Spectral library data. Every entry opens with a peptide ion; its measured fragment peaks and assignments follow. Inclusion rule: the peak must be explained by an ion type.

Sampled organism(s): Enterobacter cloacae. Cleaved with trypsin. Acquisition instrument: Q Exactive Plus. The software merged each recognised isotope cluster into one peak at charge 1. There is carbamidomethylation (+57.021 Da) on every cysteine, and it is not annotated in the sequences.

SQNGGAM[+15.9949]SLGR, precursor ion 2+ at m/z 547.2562
84.0452 <35> [imm Q-17]
86.0972 <274> [imm L/I]
87.0561 <33> [imm N]
101.0717 <100> [imm Q]
175.1199 <103> [y1]
188.1040 <47> [a2]
198.0884 <50> [b2-18]
199.0720 <196> [b2-17]
216.0986 <795> [b2]
232.1415 <243> [y2]
313.1166 <42> [b3-17]
330.1429 <38> [b3]
345.2267 <51> [y3]
432.2578 <245> [y4]
494.7365 <37> [y10-18^2]
495.2363 <39> [y10-18^2+i]
515.2991 <79> [y5-64]
579.2946 <165> [y5]
586.3300 <47> [y6-64]
643.3552 <128> [y7-64]
650.3324 <133> [y6]
700.3757 <304> [y8-64]
707.3508 <185> [y7]
764.3730 <412> [y8]
814.4182 <999> [y9-64]
861.3897 <134> [y9-17]
878.4160 <873> [y9]
989.4484 <34> [y10-17]
Confidence in the match: 0.99

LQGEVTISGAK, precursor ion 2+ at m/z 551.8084
84.0452 <22> [imm E-18]
84.0815 <35> [imm K-17]
86.0972 <828> [imm L/I]
129.1028 <75> [y1-18]
147.1132 <78> [y1]
214.1567 <31> [a2]
225.1239 <151> [b2-17]
242.1505 <259> [b2]
258.1451 <63> [y3-17]
275.1716 <98> [y3]
286.1421 <19> [internal GEV]
299.1742 <24> [b3]
315.1321 <19> [internal QGE]
362.2047 <206> [y4]
387.1881 <34> [internal GEVT]
475.2891 <91> [y5]
576.3364 <213> [y6]
675.4062 <156> [y7]
804.4475 <62> [y8]
861.4700 <999> [y9]
971.5189 <303> [y10-18]
972.5015 <163> [y10-17]
989.5317 <40> [y10]
Confidence in the match: 0.99

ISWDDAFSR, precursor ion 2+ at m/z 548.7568
86.0972 <999> [imm L/I]
120.0813 <99> [imm F]
158.0933 <19> [y1-17]
159.0920 <254> [imm W]
173.1289 <201> [a2]
175.1194 <95> [y1]
201.1239 <149> [b2]
246.1243 <57> [internal SW-28]
262.1513 <23> [y2]
274.1212 <41> [internal SW]
334.1409 <32> [internal DAF]
409.2202 <48> [y3]
480.2577 <193> [y4]
595.2845 <235> [y5]
710.3113 <362> [y6]
879.3646 <152> [y7-17]
896.3908 <400> [y7]
965.4069 <41> [y8-18]
983.4228 <457> [y8]
Confidence in the match: 0.99

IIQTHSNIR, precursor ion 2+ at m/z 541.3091
84.0453 <120> [imm Q-17]
86.0972 <877> [imm L/I]
101.0716 <193> [imm Q]
110.0720 <99> [imm H]
112.0874 <36> [imm R-17]
175.1194 <252> [y1]
199.1810 <711> [a2]
227.1757 <119> [b2]
242.1513 <65> [internal IQ]
313.6732 <71> [y5^2]
355.1914 <40> [y6-18^2]
355.2333 <36> [b3]
419.2206 <265> [y7-18^2]
489.2796 <492> [y4]
532.3060 <34> [precursor-18^2]
626.3381 <398> [y5]
727.3840 <764> [y6]
837.4287 <89> [y7-18]
838.4208 <679> [y7-17]
855.4445 <999> [y7]
968.5292 <295> [y8]
Confidence in the match: 0.99

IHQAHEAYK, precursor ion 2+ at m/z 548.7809
84.0815 <330> [imm K-17]
86.0972 <222> [imm L/I]
110.0718 <525> [imm H]
129.1026 <518> [y1-18]
130.0870 <146> [y1-17]
147.1131 <242> [y1]
223.1579 <143> [a2]
251.1504 <494> [b2]
266.1262 <90> [internal HQ]
310.1777 <59> [y2]
358.6749 <54> [b6^2]
379.2066 <166> [b3]
394.1989 <145> [b7^2]
540.2734 <102> [precursor-17^2]
718.3499 <177> [y6]
829.3829 <177> [y7-17]
846.4088 <357> [y7]
983.4740 <999> [y8]
Confidence in the match: 0.99

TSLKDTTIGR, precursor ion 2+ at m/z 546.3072
84.0816 <136> [imm K-17]
86.0972 <401> [imm L/I]
112.0875 <40> [imm R-17]
157.1089 <14> [y1-18]
158.0928 <89> [y1-17]
161.0925 <104> [a2]
171.0765 <42> [b2-18]
173.1288 <27> [internal SL-28]
175.1195 <328> [y1]
189.0876 <183> [b2]
201.1237 <32> [internal SL]
215.1150 <19> [y2-17]
232.1412 <61> [y2]
242.1869 <108> [internal LK]
284.1611 <134> [b3-18]
345.2263 <34> [y3]
357.2142 <15> [internal LKD]
446.2749 <83> [y4]
486.7797 <15> [y9-18^2]
644.3337 <60> [y6-18]
662.3488 <999> [y6]
773.4191 <75> [y7-17]
790.4439 <893> [y7]
903.5288 <389> [y8]
990.5598 <250> [y9]
Confidence in the match: 0.99